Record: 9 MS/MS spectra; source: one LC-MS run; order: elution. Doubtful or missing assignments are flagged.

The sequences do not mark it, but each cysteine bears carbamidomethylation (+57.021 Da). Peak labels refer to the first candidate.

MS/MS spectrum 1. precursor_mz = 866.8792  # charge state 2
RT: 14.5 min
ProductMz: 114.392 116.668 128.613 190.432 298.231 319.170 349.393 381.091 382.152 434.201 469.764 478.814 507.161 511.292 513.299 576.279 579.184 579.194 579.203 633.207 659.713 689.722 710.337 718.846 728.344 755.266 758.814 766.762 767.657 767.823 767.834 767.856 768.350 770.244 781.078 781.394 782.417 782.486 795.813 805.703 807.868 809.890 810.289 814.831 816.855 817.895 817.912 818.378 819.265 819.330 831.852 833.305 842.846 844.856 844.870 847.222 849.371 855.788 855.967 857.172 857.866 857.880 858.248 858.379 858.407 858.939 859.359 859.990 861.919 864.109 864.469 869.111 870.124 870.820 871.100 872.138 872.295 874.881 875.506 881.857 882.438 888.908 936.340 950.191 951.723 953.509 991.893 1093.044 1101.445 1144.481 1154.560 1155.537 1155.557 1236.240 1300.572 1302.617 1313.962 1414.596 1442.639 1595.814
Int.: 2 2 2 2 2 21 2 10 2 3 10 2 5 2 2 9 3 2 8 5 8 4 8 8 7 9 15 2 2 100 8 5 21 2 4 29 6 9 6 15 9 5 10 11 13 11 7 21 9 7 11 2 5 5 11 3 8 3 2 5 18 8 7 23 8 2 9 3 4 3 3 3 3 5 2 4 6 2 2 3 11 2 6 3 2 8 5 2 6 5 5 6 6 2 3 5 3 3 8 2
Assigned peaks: 319.17 -> y3 +GSR | 434.20 -> y4 +D | 781.39 -> y7 +PLH | 882.44 -> y8 +T | 1154.56 -> y11 +GSQ | 767.82 -> y13^2 +HY(ph) | 579.19 -> b4 | 1414.60 -> b12 | 758.81 -> y13-H2O^2 | 833.31 -> b7-H2O | 1144.48 -> b10-H2O | 817.90 -> p-H3PO4^2 | 857.87 -> p-H2O^2 | 858.38 -> p-NH3^2 | 1155.56 -> y11 isotope
Top candidate: TPHY(ph)GSQTPLHDGSR (confidence 90%)
Error: +4.2 ppm
From protein: Transcription elongation factor SPT5 (SUPT5H, O00267)
Precursor neutral mass: 1731.744 Da

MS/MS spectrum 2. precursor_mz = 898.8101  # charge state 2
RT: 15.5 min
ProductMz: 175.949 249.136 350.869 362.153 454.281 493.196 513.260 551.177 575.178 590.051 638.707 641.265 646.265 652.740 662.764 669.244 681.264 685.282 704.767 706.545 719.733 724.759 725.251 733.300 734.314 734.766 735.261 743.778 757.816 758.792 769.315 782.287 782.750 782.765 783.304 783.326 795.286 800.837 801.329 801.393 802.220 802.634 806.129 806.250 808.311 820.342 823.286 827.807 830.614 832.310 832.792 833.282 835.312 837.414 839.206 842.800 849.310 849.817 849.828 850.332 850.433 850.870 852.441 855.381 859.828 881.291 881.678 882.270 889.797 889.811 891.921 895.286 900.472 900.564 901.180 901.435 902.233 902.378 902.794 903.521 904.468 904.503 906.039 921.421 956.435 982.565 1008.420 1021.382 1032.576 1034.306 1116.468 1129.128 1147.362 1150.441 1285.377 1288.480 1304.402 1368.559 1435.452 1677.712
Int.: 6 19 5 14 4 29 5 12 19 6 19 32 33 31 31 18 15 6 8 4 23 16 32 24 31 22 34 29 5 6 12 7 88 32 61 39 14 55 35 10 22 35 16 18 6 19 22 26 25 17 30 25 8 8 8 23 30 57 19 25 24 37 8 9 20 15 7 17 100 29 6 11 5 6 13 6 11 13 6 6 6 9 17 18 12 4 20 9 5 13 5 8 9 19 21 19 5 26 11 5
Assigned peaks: 362.15 -> y3 +EVD | 493.20 -> y4 +M | 1304.40 -> b11 | 1435.45 -> b12 +M | 782.75 -> b13^2 +E | 835.31 -> y8-H3PO4 | 669.24 -> b12-H3PO4^2 | 783.30 -> b14-H3PO4^2 | 823.29 -> b14-H2O^2 | 849.82 -> p-H3PO4^2 | 889.80 -> p-H2O^2
Top candidate: DSSQHT(ph)KS(ph)SGEMEVD (confidence 25%); DSSQHT(ph)KSS(ph)GEMEVD (confidence 20%); DS(ph)S(ph)QHTKSSGEMEVD (confidence 10%); DSS(ph)QHT(ph)KSSGEMEVD (confidence 10%)
The doubt is over which residue is modified.
Precursor neutral mass: 1795.606 Da

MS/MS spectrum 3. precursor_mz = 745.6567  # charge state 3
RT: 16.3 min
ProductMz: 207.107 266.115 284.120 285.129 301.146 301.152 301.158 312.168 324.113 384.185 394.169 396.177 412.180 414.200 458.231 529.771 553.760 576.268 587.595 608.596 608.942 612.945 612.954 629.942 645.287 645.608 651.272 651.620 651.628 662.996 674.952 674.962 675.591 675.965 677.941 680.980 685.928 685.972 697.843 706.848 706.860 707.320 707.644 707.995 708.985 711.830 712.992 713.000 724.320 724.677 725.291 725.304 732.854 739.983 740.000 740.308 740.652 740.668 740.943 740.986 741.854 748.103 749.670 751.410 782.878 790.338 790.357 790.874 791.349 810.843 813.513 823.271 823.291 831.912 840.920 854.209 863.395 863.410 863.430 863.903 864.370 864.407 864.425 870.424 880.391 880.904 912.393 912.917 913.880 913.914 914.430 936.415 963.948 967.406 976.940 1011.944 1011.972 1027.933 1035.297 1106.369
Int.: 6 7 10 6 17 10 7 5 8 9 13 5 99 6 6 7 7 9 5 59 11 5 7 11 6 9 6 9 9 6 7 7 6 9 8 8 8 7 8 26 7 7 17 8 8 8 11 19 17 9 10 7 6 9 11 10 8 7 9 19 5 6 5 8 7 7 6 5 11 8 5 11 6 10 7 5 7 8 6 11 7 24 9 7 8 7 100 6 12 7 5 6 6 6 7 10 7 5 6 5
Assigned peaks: 458.23 -> y4 | 529.77 -> y10^2 | 706.85 -> y14^2 | 790.34 -> y15^2 +S(ph) | 912.39 -> y17^2 +PM(ox) | 1011.94 -> y19^2 +AQ | 674.96 -> y19^3 | 284.12 -> b3 +DPA | 412.18 -> b4 +Q | 823.27 -> b7 +PM(ox)S(ph) | 1106.37 -> b10 +PGE | 697.84 -> y14-H2O^2 | 863.40 -> y17-H3PO4^2 | 880.39 -> y17-CH4SO^2 | 967.41 -> y18-H2O^2 | 266.12 -> b3-H2O | 394.17 -> b4-H2O | 725.29 -> b7-H3PO4 | 384.19 -> a4 | 712.99 -> p-H3PO4^3 | 724.32 -> p-CH4SO^3 | 739.98 -> p-NH3^3 | 301.15 -> ATQ internal | 863.90 -> y17-H3PO4^2 isotope
Top candidate: DPAQPM(ox)S(ph)PGEATQSGARPADR (confidence 90%)
Error: +2.7 ppm
From protein: Myb-binding protein 1A (MYBBP1A, Q9BQG0)
Precursor neutral mass: 2233.948 Da

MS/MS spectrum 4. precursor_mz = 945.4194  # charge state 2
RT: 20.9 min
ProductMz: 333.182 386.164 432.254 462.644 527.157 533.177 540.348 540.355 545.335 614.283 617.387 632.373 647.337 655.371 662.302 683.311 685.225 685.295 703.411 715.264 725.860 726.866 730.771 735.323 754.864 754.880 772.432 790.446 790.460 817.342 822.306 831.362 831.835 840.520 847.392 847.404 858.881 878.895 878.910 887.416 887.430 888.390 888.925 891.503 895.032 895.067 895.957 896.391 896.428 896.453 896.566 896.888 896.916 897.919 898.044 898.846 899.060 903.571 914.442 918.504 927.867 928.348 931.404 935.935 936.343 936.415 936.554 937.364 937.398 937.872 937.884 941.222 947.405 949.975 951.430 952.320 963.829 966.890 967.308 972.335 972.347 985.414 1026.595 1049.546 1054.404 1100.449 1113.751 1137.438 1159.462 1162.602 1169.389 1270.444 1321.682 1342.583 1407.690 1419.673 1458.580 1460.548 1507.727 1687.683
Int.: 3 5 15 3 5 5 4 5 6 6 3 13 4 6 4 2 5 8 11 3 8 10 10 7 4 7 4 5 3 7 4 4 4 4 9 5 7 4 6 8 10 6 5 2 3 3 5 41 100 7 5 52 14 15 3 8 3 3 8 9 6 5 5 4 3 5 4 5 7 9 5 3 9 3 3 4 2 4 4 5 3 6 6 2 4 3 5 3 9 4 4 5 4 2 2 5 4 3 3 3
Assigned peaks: 333.18 -> y3 +SAR | 432.25 -> y4 +V | 545.34 -> y5 +I | 703.41 -> y7 +SA | 790.45 -> y8 +S | 918.50 -> y9 +Q | 1507.73 -> y15 | 972.34 -> b9 | 1458.58 -> b14 | 772.43 -> y8-H2O | 386.16 -> b4-H3PO4 | 1169.39 -> b11-H2O | 896.43 -> p-H3PO4^2 | 936.42 -> p-H2O^2
Top candidate: S(ph)SQTSGTNEQSSAIVSAR (confidence 30%); SSQTSGT(ph)NEQSSAIVSAR (confidence 30%); SSQTS(ph)GTNEQSSAIVSAR (confidence 10%); SSQT(ph)SGTNEQSSAIVSAR (confidence 10%)
The doubt is over which residue is modified.
Precursor neutral mass: 1888.824 Da

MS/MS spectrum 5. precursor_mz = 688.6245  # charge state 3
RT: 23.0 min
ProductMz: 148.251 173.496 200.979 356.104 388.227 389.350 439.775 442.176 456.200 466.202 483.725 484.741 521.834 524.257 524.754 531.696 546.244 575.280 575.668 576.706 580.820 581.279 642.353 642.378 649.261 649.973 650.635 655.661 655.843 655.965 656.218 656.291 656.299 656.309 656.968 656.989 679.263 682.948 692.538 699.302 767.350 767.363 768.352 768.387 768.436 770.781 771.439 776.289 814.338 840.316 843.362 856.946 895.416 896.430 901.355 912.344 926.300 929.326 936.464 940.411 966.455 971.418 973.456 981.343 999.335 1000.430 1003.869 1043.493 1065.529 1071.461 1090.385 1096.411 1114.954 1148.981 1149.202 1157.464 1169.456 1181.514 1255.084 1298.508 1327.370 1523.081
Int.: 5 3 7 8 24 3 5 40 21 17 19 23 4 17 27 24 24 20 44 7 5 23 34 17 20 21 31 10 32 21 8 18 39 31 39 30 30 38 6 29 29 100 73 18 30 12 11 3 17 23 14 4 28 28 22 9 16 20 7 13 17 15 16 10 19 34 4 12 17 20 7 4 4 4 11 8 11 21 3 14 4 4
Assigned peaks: 524.26 -> y4 | 581.28 -> y5 +G | 767.36 -> y6 +W | 895.42 -> y7 +Q | 966.46 -> y8 +A | 483.73 -> y8^2 | 1065.53 -> y9 +V | 999.34 -> b9 | 1169.46 -> b11 +VA | 649.26 -> b12^2 +Q | 524.75 -> y9-NH3^2 | 940.41 -> y17-NH3^2 | 699.30 -> b7-H3PO4 | 814.34 -> b8-H3PO4 | 901.36 -> b9-H3PO4 | 981.34 -> b9-H2O | 1000.43 -> b10-H3PO4 | 1071.46 -> b11-H3PO4 | 576.71 -> b11-NH3^2 | 655.97 -> p-H3PO4^3 | 682.95 -> p-NH3^3 | 656.30 -> p-H3PO4^3 isotope
Top candidate: S(ph)TGRGEEDSVAQWGDHPR (confidence 80%); ST(ph)GRGEEDSVAQWGDHPR (confidence 10%)
The doubt is over which residue is modified.
From protein: Uncharacterized protein KIAA1671 (KIAA1671, Q9BY89)
Precursor neutral mass: 2062.852 Da

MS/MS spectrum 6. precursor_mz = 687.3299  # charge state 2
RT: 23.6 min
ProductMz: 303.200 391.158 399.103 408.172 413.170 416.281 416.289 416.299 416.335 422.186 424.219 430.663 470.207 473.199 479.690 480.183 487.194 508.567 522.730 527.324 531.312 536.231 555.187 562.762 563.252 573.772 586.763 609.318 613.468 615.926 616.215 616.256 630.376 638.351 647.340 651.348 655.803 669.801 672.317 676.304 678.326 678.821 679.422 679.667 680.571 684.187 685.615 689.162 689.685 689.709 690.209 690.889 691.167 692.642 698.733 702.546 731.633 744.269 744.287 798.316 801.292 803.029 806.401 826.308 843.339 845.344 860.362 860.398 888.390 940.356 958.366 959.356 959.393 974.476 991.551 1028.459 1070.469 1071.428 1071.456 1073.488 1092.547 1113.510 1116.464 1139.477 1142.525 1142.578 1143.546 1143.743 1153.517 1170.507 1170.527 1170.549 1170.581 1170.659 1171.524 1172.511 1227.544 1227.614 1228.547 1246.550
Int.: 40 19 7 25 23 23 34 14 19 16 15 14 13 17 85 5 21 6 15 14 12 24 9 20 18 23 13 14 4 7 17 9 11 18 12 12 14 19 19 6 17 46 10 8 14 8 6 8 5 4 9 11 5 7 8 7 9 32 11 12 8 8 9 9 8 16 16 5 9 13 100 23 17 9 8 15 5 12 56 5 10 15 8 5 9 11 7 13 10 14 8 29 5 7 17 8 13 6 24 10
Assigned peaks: 303.20 -> y3 +VGK | 416.29 -> y4 +L | 531.31 -> y5 +D | 630.38 -> y6 +V | 616.22 -> b4 | 744.27 -> b5 +Q | 843.34 -> b6 +V | 958.37 -> b7 +D | 479.69 -> b7^2 | 1071.46 -> b8 +L | 536.23 -> b8^2 | 1170.53 -> b9 +V | 1227.54 -> b10 +G | 826.31 -> b6-NH3 | 413.17 -> b6-H2O^2 | 940.36 -> b7-H2O | 1142.53 -> a9 | 638.35 -> p-H3PO4^2 | 678.33 -> p-H2O^2 | 678.82 -> p-NH3^2
Top candidate: SRY(ph)EQVDLVGK (confidence 99%)
Error: +4.7 ppm
From protein: ATP-dependent RNA helicase DDX50 (DDX50, Q9BQ39)
Precursor neutral mass: 1372.645 Da

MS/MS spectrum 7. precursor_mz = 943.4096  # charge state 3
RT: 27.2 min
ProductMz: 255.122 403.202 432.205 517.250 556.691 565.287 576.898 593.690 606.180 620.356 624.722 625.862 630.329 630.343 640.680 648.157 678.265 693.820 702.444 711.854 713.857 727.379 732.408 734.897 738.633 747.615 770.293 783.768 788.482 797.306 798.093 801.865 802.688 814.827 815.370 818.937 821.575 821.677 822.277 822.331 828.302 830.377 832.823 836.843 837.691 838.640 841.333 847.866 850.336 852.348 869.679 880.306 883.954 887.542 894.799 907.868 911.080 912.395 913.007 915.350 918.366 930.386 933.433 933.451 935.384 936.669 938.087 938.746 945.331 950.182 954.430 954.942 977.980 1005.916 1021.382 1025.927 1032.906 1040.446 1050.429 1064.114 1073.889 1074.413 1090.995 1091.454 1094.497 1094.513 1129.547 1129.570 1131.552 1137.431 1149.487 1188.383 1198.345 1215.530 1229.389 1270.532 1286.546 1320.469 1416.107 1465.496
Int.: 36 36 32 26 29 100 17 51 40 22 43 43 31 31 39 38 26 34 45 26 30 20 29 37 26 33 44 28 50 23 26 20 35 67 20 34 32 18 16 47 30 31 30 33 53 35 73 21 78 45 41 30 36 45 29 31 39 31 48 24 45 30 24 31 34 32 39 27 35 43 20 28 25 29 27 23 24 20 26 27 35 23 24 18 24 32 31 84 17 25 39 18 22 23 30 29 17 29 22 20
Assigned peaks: 403.20 -> y3 +NNR | 517.25 -> y4 +N | 630.33 -> y5 +L | 933.43 -> y8 +DST | 1129.57 -> y10 +PV | 565.29 -> y10^2 | 1286.55 -> y23^2 | 814.83 -> b14^2 | 850.34 -> b15^2 +A | 1005.92 -> b18^2 +PVD | 1270.53 -> b23^2 | 930.39 -> y17-NH3^2 | 935.38 -> b8-NH3 | 841.33 -> b15-H2O^2 | 1091.45 -> b20-NH3^2
Top candidate: KQS(ph)ATNLESEEDSEAPVDSTLNNNR (confidence 50%); KQSAT(ph)NLESEEDSEAPVDSTLNNNR (confidence 30%); KQSATNLES(ph)EEDSEAPVDSTLNNNR (confidence 5%)
The doubt is over which residue is modified.
From protein: Glutamine and serine-rich protein 1 (QSER1, Q2KHR3)
Precursor neutral mass: 2827.207 Da

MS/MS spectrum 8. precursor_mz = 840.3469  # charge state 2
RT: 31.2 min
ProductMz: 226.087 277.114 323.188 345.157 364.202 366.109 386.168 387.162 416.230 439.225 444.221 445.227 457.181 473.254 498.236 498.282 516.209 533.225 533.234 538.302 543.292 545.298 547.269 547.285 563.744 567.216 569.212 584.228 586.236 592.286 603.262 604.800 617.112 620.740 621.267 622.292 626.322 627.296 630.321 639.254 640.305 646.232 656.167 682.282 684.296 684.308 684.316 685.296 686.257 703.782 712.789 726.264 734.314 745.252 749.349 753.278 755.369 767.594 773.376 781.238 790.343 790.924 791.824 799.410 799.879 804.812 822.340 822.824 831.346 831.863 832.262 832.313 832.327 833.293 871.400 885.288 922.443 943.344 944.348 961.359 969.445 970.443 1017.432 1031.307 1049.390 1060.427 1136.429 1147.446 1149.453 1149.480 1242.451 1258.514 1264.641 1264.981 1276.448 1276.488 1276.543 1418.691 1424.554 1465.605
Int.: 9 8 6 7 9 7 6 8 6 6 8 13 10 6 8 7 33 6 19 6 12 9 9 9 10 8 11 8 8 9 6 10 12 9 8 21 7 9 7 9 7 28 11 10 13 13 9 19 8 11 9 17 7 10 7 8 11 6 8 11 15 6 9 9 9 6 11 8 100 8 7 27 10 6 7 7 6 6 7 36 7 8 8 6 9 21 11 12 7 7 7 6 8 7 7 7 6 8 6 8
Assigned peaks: 646.23 -> y4 | 832.31 -> y5 +W | 961.36 -> y6 +E | 1060.43 -> y7 +V | 1147.45 -> y8 +S | 1276.49 -> y9 +E | 533.23 -> b4 | 943.34 -> y6-H2O | 944.35 -> y6-NH3 | 703.78 -> y10-NH3^2 | 387.16 -> b3-NH3 | 516.21 -> b4-NH3 | 1017.43 -> b8-NH3 | 831.35 -> p-H2O^2
Top candidate: QQFESVEWY(ph)NNR (confidence 99%)
Error: +0.9 ppm
From protein: Endoribonuclease Dicer (DICER1, Q9UPY3)
Precursor neutral mass: 1678.679 Da

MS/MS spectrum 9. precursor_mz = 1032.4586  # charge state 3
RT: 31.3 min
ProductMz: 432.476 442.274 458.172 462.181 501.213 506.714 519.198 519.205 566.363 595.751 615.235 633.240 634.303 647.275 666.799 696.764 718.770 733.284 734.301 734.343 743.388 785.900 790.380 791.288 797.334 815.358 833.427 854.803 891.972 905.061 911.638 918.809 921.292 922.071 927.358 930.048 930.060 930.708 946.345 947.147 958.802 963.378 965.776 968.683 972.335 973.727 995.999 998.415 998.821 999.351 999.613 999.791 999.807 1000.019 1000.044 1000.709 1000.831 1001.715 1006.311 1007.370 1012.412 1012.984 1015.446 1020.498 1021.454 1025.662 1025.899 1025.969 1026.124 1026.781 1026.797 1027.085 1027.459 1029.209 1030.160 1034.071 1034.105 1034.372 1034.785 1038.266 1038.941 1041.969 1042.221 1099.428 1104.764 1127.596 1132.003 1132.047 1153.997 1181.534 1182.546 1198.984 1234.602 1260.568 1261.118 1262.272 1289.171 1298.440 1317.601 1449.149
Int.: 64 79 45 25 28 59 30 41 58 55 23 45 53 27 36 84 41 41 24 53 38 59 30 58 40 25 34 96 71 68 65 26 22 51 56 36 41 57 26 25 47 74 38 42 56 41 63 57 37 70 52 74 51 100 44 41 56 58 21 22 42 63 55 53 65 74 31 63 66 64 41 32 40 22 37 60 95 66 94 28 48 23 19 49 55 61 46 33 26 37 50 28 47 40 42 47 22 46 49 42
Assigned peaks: 566.36 -> y5 | 790.38 -> y7 +GS(ph) | 1132.00 -> y22^2 | 1181.53 -> y23^2 +V | 1260.57 -> y25^2 +GT | 1317.60 -> y27^2 +GG | 462.18 -> b5 | 519.21 -> b6 +G | 633.24 -> b8 +GG | 734.30 -> b9 +T | 615.24 -> b8-H2O | 815.36 -> b10-H2O | 999.81 -> p-H3PO4^3 | 1026.78 -> p-NH3^3
Top candidate: AESSSGGGTVPSSAGILEQGPS(ph)PGDGS(ph)PPKPK (confidence 80%); AESSSGGGTVPSS(ph)AGILEQGPSPGDGS(ph)PPKPK (confidence 5%)
The doubt is over which residue is modified.
From protein: Rho GTPase-activating protein 17 (ARHGAP17, Q68EM7)
Precursor neutral mass: 3094.354 Da

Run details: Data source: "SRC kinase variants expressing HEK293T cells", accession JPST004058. The sample under study is from Homo sapiens. The sample: strain: HEK293T; material: cell lysate; extract: TiO2 phosphopeptide enrichment. Peptides were produced with trypsin as the protease.